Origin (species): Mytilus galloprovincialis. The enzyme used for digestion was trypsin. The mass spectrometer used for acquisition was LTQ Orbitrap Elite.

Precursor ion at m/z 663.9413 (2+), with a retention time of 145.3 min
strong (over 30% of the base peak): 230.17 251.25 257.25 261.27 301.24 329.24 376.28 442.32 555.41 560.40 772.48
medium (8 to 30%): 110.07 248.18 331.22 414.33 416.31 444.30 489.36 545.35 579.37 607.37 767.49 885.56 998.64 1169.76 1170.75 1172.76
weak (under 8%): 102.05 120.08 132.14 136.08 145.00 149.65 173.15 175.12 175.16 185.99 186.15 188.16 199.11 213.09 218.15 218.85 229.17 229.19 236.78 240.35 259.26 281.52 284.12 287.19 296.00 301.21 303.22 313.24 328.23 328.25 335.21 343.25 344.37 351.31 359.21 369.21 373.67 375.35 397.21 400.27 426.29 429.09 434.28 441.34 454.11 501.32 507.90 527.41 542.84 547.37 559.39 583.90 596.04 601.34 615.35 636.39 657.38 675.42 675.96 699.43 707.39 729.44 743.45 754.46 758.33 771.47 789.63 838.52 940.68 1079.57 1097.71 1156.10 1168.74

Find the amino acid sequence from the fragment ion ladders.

The precursor at m/z 663.9413 with charge 2+ has a neutral mass of 1325.868 Da.

y series, read from the C-terminus, starting from water plus a proton (19.018):
y1 376.28: +357.26 = K(+229.16)
y2 489.36: +113.08 = L/I
y3 560.40: +71.04 = A
y4 675.42: +115.02 = D
y5 772.48: +97.06 = P
y6 885.56: +113.08 = L/I
y7 998.64: +113.08 = L/I
Spacing between the final y ion and MH+: 328.24 = V with the terminal +229.16

Take a proton (1.007) as the start and read the b series from the N-terminus:
b1 329.24: +328.23 = V with the terminal +229.16
b2 442.32: +113.08 = L/I
b3 555.41: +113.09 = L/I
b5 767.49: +212.08 = a gap, perhaps D + P
b6 838.52: +71.03 = A
Delta (MH+ - H2O - last b): 470.34 = a gap, perhaps K(+229.16) + L/I

The peptide assignment is [+229.1629]-VILPDALK[+229.1629], for which the calculated mass is 1325.869 Da. The steps do not tell L from I, so the letters chosen there are not shown by the ladders.

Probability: 99%
Matched peaks: tag ion 230.17 | PDA internal 284.12 | a1 301.24 | b1 329.24 | y1 376.28 | LPDA internal 397.21 | a2 414.33 | y6-H2O++ 434.28 | b2 442.32 | y2 489.36 | a3 527.41 | b3 555.41 | y3 560.40 | y4 675.42 | y5-H2O 754.46 | b5 767.49 | y5 772.48 | b6 838.52 | y6 885.56 | y7 998.64